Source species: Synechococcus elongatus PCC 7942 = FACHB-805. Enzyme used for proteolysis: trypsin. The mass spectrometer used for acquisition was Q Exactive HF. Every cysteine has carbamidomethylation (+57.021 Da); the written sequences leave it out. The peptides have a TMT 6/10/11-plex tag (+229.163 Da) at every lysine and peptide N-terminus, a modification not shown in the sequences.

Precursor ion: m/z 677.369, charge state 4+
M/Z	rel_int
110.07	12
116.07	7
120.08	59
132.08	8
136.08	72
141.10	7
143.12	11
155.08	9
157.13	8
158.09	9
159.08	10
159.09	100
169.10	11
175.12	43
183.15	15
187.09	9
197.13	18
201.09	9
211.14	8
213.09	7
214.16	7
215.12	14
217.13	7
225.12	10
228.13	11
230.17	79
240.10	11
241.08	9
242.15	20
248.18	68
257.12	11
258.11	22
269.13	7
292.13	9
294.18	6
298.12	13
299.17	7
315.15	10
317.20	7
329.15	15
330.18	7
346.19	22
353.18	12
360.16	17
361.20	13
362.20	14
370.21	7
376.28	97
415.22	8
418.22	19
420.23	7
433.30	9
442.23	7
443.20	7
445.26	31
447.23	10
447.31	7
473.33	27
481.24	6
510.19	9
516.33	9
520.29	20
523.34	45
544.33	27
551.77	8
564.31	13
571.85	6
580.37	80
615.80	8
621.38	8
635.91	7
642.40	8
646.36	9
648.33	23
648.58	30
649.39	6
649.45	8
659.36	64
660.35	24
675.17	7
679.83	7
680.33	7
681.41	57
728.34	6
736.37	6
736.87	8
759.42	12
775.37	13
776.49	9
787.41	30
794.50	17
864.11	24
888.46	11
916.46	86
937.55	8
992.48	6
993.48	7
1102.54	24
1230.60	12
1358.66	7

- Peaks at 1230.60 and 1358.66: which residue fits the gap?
  The gap amounts to 128.06; the matching residue is glutamine (Q) at residue mass 128.06.

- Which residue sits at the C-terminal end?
  Residue: lysine (K).

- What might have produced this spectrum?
  1. SQVDQEWQQLQEALLTGFK	0.99

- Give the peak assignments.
  y(1)	376.28
y(2)	523.34
y(3)	580.37
y(4)	681.41
y(5)	794.50
b(1)	317.20
b(2)	445.26
b(3)	544.33
b(4)	659.36
b(5)	787.41
b(6)	916.46
b(7)	1102.54
b(8)	1230.60
b(9)	1358.66
y(5)-H2O	776.49
a(3)	516.33
a(5)	759.42
a(6)	888.46
internal TG	159.08
internal EA	201.09
internal QL-CO	214.16
internal QV	228.13
internal QE-H2O	240.10
internal QL	242.15
internal QQ	257.12
internal QE	258.11
internal WQ	315.15
internal QEA	329.15
internal QQL	370.21
internal LQEA	442.23
internal WQQ	443.20
imm(F)	120.08
imm(W)	159.09
intact tag	230.17

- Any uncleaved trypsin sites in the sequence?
  No site was missed.

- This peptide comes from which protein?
  DUF3352 domain-containing protein (Synpcc7942_0614, Q31QM3), residues 82 to 100.

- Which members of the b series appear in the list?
  b1, b2, b3, b4, b5, b6, b7, b8 and b9.

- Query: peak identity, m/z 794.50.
  Peak at m/z 794.50, assigned y(5): the last 5 residues (LTGFK), charge 1+.